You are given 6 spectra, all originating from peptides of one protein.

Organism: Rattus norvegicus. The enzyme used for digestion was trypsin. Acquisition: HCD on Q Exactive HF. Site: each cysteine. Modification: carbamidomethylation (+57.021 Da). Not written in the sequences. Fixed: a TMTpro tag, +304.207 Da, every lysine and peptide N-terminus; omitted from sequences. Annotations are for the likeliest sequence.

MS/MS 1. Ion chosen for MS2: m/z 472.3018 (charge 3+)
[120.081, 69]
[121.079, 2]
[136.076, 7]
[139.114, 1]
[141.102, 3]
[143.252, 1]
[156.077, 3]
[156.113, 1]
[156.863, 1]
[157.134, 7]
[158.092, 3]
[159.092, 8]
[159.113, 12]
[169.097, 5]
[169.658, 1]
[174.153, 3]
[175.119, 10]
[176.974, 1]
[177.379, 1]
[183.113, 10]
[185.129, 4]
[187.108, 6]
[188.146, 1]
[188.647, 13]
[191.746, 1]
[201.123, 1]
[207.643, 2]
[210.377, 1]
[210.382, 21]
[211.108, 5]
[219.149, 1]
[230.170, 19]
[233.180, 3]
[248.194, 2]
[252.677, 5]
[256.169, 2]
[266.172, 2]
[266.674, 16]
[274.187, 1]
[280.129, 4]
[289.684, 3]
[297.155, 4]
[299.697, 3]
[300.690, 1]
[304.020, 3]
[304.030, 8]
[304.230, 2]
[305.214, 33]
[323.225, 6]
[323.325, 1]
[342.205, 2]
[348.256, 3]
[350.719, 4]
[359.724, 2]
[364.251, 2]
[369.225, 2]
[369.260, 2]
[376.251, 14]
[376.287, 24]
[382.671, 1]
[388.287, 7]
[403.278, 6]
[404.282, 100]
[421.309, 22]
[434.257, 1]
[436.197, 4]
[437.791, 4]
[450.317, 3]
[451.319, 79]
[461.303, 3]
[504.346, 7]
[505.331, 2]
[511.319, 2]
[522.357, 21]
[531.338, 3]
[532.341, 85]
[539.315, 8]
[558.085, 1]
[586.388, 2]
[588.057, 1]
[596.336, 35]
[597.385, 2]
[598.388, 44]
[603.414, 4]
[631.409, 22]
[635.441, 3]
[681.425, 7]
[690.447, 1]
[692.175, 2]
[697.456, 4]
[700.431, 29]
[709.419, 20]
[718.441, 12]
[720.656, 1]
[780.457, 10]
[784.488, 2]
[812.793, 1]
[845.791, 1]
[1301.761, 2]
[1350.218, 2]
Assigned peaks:
mz,ion
451.319,y1
598.388,y2
299.697,y2++
697.456,y3
784.488,y4
404.282,b1
532.341,b2
631.409,b3
718.441,b4
700.431,b4-H2O
376.287,a1
504.346,a2
603.414,a3
690.447,a4
159.113,internal VS-CO
169.097,internal VS-H2O
187.108,internal VS
120.081,Imm-F
305.214,whole tag
Top hit: VQVSVFK, probability 99%

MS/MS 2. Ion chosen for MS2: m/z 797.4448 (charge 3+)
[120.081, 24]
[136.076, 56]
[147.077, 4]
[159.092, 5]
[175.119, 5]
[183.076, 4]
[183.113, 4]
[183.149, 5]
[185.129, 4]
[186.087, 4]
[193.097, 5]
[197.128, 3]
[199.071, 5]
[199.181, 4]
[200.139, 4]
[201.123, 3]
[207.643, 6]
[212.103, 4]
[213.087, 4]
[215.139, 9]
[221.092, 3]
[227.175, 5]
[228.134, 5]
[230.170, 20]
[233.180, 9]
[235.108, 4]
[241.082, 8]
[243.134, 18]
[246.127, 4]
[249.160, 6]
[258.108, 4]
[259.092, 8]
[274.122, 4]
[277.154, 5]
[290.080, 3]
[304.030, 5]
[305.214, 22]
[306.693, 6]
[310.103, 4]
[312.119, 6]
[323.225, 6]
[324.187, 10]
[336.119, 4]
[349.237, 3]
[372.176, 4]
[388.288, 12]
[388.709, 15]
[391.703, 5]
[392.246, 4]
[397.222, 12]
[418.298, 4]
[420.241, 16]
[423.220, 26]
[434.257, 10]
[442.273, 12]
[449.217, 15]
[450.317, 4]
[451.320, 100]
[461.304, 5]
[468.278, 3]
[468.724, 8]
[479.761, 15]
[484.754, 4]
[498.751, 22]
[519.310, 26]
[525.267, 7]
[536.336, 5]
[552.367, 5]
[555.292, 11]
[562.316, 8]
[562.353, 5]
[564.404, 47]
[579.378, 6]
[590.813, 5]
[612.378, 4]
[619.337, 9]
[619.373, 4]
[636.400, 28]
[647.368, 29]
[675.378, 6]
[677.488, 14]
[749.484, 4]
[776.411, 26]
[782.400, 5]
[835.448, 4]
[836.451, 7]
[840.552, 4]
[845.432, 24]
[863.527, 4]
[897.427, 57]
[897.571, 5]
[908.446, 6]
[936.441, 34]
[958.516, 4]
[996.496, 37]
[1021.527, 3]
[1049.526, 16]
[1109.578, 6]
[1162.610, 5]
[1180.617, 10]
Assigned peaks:
mz,ion
451.320,y1
579.378,y2
636.400,y3
749.484,y4
863.527,y5
434.257,b1
562.316,b2
619.337,b3
782.400,b4
897.427,b5
996.496,b6
1109.578,b7
1180.617,b8
562.353,y2-NH3
619.373,y3-NH3
1162.610,b8-H2O
336.119,internal GYD
136.076,Imm-Y
305.214,whole tag
Top hit: EQGYDVIAYLANIGQK, probability 99%

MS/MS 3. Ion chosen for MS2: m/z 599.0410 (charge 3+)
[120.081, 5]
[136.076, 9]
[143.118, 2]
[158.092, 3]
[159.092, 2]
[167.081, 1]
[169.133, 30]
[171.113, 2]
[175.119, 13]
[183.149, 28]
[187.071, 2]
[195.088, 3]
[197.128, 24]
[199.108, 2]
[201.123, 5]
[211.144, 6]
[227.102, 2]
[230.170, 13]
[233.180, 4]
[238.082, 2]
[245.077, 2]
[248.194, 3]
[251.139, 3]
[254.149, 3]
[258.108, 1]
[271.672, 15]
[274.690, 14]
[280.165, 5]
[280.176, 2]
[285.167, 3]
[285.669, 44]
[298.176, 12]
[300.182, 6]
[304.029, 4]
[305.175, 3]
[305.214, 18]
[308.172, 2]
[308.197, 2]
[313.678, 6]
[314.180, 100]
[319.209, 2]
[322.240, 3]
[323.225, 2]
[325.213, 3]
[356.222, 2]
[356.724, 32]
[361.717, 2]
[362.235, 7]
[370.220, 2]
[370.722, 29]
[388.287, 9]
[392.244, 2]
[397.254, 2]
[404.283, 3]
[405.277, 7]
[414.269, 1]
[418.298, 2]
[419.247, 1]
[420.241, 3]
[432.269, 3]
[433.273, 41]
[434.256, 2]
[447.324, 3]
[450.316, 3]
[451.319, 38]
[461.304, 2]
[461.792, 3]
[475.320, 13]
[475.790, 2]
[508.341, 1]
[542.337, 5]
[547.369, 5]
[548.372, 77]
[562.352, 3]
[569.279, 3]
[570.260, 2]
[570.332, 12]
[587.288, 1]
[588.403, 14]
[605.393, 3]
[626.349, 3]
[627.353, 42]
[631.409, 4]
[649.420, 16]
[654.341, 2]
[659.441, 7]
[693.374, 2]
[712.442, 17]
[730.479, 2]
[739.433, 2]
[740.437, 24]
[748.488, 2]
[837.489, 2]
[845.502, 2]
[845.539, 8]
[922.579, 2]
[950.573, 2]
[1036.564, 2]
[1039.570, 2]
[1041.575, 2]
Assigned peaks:
mz,ion
451.319,y1
548.372,y2
274.690,y2++
649.420,y3
325.213,y3++
748.488,y4
845.539,y5
433.273,b1
570.332,b2
285.669,b2++
627.353,b3
314.180,b3++
740.437,b4
370.722,b4++
837.489,b5
419.247,b5++
950.573,b6
475.790,b6++
631.409,y3-H2O
730.479,y4-H2O
414.269,y5-H2O++
305.175,b3-H2O++
361.717,b4-H2O++
405.277,a1
542.337,a2
712.442,a4
922.579,a6
143.118,internal GI-CO
169.133,internal PV-CO
171.113,internal GI
183.149,internal IP-CO
195.088,internal HG
197.128,internal PV
199.108,internal TP
201.123,internal VT
211.144,internal IP
280.165,internal PVT-H2O
298.176,internal PVT
308.172,internal HGI
308.197,internal PIP
305.214,whole tag
Top hit: QHGIPIPVTPK, probability 99%

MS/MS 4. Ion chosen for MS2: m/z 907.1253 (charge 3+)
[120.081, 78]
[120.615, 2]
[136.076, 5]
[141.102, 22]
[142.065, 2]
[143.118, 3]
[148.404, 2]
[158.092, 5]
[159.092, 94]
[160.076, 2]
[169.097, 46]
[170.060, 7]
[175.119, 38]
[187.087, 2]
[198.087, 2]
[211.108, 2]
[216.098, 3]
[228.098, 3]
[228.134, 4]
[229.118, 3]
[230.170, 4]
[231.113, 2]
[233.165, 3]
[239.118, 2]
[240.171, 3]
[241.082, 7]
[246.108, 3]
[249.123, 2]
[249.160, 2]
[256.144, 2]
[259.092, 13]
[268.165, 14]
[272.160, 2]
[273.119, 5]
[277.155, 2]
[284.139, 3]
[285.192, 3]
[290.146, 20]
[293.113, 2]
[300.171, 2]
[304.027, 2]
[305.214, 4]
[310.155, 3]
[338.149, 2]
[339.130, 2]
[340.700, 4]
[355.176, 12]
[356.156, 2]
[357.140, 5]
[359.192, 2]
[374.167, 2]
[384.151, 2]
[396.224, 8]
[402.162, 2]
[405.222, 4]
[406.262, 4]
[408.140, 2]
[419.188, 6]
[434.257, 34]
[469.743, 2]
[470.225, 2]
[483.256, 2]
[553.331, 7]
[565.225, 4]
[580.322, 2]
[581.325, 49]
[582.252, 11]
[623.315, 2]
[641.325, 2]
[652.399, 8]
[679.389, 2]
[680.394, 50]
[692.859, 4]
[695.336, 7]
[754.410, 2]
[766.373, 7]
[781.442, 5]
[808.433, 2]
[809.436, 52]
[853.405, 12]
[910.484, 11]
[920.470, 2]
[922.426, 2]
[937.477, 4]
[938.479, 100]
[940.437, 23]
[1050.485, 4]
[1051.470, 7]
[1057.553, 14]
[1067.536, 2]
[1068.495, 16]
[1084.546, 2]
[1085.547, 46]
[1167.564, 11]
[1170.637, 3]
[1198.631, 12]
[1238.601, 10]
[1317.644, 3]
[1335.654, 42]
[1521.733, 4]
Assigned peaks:
mz,ion
175.119,y1
290.146,y2
419.188,y3
582.252,y4
695.336,y5
766.373,y6
853.405,y7
940.437,y8
1068.495,y9
1167.564,y10
1238.601,y11
1335.654,y12
1521.733,y13
434.257,b1
581.325,b2
680.394,b3
809.436,b4
938.479,b5
1085.547,b6
1198.631,b7
158.092,y1-NH3
273.119,y2-NH3
402.162,y3-NH3
565.225,y4-NH3
922.426,y8-H2O
1050.485,y9-H2O
1051.470,y9-NH3
1317.644,y12-H2O
920.470,b5-H2O
1067.536,b6-H2O
406.262,a1
553.331,a2
652.399,a3
781.442,a4
910.484,a5
1057.553,a6
1170.637,a7
141.102,internal PA-CO
169.097,internal PA
198.087,internal QS-H2O
211.108,internal VE-H2O
216.098,internal QS
228.098,internal SSA-H2O
228.134,internal VQ
229.118,internal VE
241.082,internal EE-H2O
246.108,internal SSA
249.160,internal LY-CO
256.144,internal WP-CO
259.092,internal EE
268.165,internal PAV
272.160,internal SAL
277.155,internal LY
284.139,internal WP
293.113,internal YE
300.171,internal IW
355.176,internal WPA
359.192,internal SSAL
374.167,internal QSSA
396.224,internal PAVQ
408.140,internal YED
483.256,internal PAVQS
120.081,Imm-F
136.076,Imm-Y
159.092,Imm-W
305.214,whole tag
Top hit: EFVEEFIWPAVQSSALYEDR, probability 99%

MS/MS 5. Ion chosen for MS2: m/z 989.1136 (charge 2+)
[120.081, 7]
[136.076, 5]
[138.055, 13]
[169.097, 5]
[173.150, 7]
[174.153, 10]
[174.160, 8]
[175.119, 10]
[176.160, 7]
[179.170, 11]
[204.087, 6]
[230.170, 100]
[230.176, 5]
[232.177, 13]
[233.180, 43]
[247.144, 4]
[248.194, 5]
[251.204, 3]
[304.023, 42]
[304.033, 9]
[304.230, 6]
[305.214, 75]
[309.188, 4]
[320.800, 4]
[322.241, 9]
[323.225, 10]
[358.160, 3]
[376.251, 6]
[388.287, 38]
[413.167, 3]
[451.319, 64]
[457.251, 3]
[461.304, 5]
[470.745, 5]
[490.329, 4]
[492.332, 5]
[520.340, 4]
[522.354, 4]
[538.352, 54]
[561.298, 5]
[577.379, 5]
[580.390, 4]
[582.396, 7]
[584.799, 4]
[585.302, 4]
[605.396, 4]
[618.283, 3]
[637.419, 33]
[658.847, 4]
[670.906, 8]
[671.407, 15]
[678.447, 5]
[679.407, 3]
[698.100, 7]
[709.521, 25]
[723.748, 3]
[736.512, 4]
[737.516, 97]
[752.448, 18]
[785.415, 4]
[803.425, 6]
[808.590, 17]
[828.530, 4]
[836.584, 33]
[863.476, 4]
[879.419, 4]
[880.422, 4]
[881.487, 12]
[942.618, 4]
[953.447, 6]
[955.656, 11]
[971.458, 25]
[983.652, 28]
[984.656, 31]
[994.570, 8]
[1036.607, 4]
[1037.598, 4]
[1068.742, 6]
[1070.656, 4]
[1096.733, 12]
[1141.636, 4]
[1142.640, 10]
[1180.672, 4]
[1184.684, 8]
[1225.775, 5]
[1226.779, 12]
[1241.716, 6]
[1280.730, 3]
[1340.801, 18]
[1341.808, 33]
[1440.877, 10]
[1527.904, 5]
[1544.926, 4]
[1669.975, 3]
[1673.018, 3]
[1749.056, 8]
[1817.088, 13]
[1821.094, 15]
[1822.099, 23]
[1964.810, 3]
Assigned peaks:
mz,ion
451.319,y1
538.352,y2
637.419,y3
752.448,y4
881.487,y5
994.570,y6
1141.636,y7
737.516,b1
836.584,b2
983.652,b3
1096.733,b4
1225.775,b5
1340.801,b6
670.906,b6++
520.340,y2-H2O
863.476,y5-H2O
709.521,a1
808.590,a2
955.656,a3
1068.742,a4
358.160,internal IED
120.081,Imm-F
305.214,whole tag
984.656,b3 M+1
Top hit: KVFIEDVSK, probability 99%

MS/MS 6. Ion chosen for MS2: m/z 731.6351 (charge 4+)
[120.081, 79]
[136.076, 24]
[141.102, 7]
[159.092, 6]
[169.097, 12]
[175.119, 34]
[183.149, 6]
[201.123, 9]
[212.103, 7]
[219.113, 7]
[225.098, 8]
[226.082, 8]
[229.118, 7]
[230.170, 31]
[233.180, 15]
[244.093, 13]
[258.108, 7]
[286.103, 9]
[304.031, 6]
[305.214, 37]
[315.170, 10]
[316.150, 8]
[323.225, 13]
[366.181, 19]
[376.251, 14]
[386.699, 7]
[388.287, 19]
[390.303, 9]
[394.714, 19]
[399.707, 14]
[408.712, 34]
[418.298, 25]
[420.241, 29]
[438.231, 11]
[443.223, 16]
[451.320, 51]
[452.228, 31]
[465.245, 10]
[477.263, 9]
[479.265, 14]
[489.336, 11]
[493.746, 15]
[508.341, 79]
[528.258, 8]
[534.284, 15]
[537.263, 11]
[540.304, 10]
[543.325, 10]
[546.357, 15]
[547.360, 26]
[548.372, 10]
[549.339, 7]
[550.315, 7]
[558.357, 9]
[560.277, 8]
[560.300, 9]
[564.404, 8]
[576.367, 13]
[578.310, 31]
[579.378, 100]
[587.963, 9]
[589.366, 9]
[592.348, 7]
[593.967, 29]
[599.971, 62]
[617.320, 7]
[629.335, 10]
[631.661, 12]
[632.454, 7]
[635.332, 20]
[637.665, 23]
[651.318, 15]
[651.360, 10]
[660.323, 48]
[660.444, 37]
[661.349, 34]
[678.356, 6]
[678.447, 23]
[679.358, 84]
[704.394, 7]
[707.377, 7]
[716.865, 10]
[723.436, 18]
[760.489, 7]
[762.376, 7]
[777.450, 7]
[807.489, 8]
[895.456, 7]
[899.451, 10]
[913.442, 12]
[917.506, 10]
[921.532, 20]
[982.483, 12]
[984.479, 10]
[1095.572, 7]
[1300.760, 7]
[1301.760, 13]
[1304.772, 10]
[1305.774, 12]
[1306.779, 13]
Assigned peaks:
mz,ion
451.320,y1
508.341,y2
579.378,y3
678.447,y4
807.489,y5
921.532,y6
420.241,b1
477.263,b2
578.310,b3
679.358,b4
408.712,b5++
452.228,b6++
660.323,b10++
716.865,b11++
560.300,b3-H2O
661.349,b4-H2O
399.707,b5-H2O++
443.223,b6-H2O++
493.746,b7-H2O++
537.263,b8-H2O++
651.318,b10-H2O++
550.315,a3
651.360,a4
201.123,internal SL
225.098,internal HS
226.082,internal NE-H2O
229.118,internal LD
244.093,internal NE
316.150,internal SLD
120.081,Imm-F
136.076,Imm-Y
305.214,whole tag
Top hit: DGTTHSTSLDLFM[Oxidation]YLNEVAGK, probability 90%

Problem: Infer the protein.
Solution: Argininosuccinate synthase (Ass1, P09034).

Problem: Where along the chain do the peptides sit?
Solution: EQGYDVIAYLANIGQK (26-41), KVFIEDVSK (58-66), EFVEEFIWPAVQSSALYEDR (67-86), QHGIPIPVTPK (166-176), DGTTHSTSLDLFMYLNEVAGK (240-260), VQVSVFK (349-355).

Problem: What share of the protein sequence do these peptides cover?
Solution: The peptides include 84 of the 412 residues of the protein (20%).